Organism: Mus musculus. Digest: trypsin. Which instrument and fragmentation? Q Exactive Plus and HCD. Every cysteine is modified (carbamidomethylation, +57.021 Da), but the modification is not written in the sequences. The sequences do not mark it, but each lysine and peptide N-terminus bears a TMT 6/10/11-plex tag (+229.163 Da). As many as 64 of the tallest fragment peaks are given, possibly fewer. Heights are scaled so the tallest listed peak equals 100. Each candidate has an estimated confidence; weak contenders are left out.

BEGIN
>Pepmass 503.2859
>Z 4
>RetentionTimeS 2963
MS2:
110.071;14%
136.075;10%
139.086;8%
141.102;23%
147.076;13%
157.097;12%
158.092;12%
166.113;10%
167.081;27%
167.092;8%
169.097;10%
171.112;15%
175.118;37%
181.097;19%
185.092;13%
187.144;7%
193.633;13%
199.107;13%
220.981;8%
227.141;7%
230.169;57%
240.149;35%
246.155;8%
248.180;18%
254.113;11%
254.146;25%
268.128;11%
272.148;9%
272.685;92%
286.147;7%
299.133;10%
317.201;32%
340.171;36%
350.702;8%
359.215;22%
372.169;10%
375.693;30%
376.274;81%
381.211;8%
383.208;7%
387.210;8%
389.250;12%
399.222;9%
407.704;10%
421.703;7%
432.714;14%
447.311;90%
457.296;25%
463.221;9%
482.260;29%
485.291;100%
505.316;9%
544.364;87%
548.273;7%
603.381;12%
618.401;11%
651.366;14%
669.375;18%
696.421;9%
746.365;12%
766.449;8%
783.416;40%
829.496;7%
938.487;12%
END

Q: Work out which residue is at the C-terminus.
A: K = lysine.

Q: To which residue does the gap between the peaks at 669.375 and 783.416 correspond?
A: Gap of 114.041 observed, consistent with residue mass 114.043 for asparagine (N).

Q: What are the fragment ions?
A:
m/z 376.27: y1+
m/z 447.31: y2+
m/z 544.36: y3+
m/z 272.69: y3++
m/z 829.50: y6+
m/z 317.20: b1+
m/z 485.29: b3+
m/z 669.38: b5+
m/z 783.42: b6+
m/z 651.37: b5-H2O+
m/z 457.30: a3+
m/z 141.10: int(PA-CO)
m/z 157.10: int(PS-CO)
m/z 167.08: int(PS-H2O)
m/z 169.10: int(PA)
m/z 171.11: int(PT-CO)
m/z 181.10: int(PT-H2O)
m/z 185.09: int(PS)
m/z 199.11: int(PT)
m/z 299.13: int(PSN)
m/z 399.22: int(PTLS)
m/z 230.17: intact tag

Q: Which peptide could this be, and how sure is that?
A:
1. SPAPSNPTLSPSTPAK | 0.99

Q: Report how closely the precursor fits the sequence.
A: That is an error of -2.7 ppm, since the calculated m/z is 503.2873.

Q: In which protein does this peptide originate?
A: Myb-binding protein 1A (Mybbp1a, Q7TPV4), residues 1244 to 1259.

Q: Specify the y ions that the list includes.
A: y1, y2, y3 and y6.